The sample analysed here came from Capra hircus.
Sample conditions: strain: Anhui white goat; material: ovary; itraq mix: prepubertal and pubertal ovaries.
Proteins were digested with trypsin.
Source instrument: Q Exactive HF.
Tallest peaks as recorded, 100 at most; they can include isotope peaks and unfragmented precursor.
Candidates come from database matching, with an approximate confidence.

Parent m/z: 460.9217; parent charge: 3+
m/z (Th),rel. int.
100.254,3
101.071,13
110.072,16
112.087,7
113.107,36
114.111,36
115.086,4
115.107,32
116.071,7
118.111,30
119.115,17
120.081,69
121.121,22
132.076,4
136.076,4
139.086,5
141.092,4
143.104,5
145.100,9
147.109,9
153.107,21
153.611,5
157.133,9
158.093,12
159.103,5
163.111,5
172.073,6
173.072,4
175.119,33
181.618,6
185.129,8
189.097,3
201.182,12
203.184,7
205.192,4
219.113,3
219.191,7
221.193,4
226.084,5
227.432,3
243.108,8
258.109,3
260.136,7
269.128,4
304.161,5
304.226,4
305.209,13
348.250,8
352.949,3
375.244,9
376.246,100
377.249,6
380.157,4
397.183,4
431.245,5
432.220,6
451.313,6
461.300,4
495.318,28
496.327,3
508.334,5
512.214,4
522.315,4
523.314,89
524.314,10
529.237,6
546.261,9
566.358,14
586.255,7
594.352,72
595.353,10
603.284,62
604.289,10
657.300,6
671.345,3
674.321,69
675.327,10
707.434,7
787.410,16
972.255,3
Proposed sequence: [+304.2054]-AFALAGNQER
ID confidence: secure
Alternative assignments: none
Modified residues: an iTRAQ 8-plex tag on the N-terminus | Formula: C53[13C]7H97N18[15N]O18 | Calculated mass: 1379.7464 Da | Precursor error: -2.3 ppm | Backbone bonds with an ion: 9 of 9
Fragment assignments:
b(1)	376.246
b(2)	523.314
b(3)	594.352
y(6)	674.321
y(5)	603.284
reporter	114.111
reporter	113.107
y(1)	175.119
reporter	115.107
reporter	118.111
a(2)	495.318
reporter	121.121
reporter	119.115
y(7)	787.410
a(3)	566.358
immonium Q	101.071
y(1)-17	158.093
b(3) isotope	595.353
b(2) isotope	524.314
y(5) isotope	604.289
y(6) isotope	675.327
y(4)	546.261
int(AL-28)	157.133
a(1)	348.250
int(AL)	185.129
int(NQ)	243.108
y(5)-17	586.255
immonium R-17	112.087
b(4)	707.434
b(1) isotope	377.249
y(6)-17	657.300
y(3)	432.220
y(4)-17	529.237
int(GN)	172.073
y(2)	304.161
int(FA)	219.113
int(QE)	258.109